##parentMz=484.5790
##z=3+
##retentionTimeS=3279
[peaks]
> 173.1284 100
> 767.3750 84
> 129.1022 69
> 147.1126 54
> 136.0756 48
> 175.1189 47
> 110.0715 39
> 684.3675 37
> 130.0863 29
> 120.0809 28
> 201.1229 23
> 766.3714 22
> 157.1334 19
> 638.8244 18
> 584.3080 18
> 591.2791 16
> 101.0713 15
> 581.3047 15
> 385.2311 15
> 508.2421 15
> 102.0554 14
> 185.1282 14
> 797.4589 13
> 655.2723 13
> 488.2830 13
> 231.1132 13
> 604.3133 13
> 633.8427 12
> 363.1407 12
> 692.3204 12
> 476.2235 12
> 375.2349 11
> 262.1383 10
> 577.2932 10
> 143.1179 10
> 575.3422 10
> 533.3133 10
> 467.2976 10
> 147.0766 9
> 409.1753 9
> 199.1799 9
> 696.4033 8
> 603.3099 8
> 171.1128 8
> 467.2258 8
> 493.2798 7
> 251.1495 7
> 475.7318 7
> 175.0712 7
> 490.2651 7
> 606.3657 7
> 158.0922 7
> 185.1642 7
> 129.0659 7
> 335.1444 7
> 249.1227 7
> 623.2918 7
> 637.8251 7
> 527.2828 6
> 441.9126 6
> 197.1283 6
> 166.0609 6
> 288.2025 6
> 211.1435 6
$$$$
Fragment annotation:
147.1126  y_1 +K
262.1383  y_2 +D
409.1753  y_3 +M[Oxidation]
508.2421  y_4 +V
655.2723  y_5 +M[Oxidation]
684.3675  b_6
797.4589  b_7 +L
129.1022  y_1-H2O
130.0863  y_1-NH3
591.2791  y_5-CH4SO
199.1799  a_2
102.0554  imm E
Suggested sequence: LIRDEGLM[Oxidation]VM[Oxidation]DK
Estimated confidence: confident
Other candidates: none close
Formula: C60H106N16O21S2; Theoretical neutral mass: 1450.7160 Da; Precursor error: -0.6 ppm; Share of listed intensity explained: 26%; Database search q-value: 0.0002; Taxon: Mus musculus; Precursor neutral mass: 1450.715 Da; Order not shown by the fragments: L1-G6

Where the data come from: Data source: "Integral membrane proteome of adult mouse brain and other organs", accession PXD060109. The sample analysed here came from Mus musculus. Conditions of this sample: genotype: wild type; material: lung; extract: integral membrane fraction (carbonate-extracted); time: adult. Protein digestion was performed with trypsin.